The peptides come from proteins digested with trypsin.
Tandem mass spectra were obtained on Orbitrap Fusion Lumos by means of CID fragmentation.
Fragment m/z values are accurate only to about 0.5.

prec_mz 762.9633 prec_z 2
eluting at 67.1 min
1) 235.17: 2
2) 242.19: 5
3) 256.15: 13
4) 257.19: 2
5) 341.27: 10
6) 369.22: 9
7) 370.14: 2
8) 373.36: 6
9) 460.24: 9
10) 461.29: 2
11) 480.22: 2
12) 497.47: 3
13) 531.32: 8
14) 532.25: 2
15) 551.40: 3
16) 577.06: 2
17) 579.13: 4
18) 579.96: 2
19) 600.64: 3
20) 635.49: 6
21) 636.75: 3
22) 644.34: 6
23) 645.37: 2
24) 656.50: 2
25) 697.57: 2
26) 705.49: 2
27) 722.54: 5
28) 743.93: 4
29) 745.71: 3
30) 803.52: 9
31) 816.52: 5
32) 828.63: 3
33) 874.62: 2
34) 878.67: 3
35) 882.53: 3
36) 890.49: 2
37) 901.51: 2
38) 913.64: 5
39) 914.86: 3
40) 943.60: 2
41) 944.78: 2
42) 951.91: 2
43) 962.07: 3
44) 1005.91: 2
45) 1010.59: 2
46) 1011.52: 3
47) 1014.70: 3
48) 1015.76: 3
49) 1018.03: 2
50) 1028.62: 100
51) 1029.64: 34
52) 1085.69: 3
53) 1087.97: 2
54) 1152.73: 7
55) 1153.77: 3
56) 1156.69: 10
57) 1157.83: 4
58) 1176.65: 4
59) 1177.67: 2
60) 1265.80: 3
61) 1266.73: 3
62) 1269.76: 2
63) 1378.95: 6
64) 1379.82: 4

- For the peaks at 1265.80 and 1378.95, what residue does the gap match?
  Spacing 113.15 -> leucine or isoleucine (L/I), residue mass 113.08.

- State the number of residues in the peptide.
  Length: 14 residues.

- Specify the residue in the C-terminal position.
  K = lysine.

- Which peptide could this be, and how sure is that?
  AALLKPQPAFDIIK [99%]

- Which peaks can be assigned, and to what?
  242.19 (y2-H2O+), 256.15 (b3+), 341.27 (a4+), 369.22 (b4+), 370.14 (b4+ M+1), 373.36 (y3+), 497.47 (b5+), 579.13 (y10++), 705.49 (b7-NH3+), 722.54 (b7+), 803.52 (y7+), 913.64 (y8-H2O+), 1010.59 (y9-H2O+), 1011.52 (y9-NH3+), 1028.62 (y9+), 1029.64 (y9+ M+1), 1152.73 (b11+), 1153.77 (b11+ M+1), 1156.69 (y10+), 1157.83 (y10+ M+1), 1265.80 (b12+), 1378.95 (b13+), 1379.82 (b13+ M+1)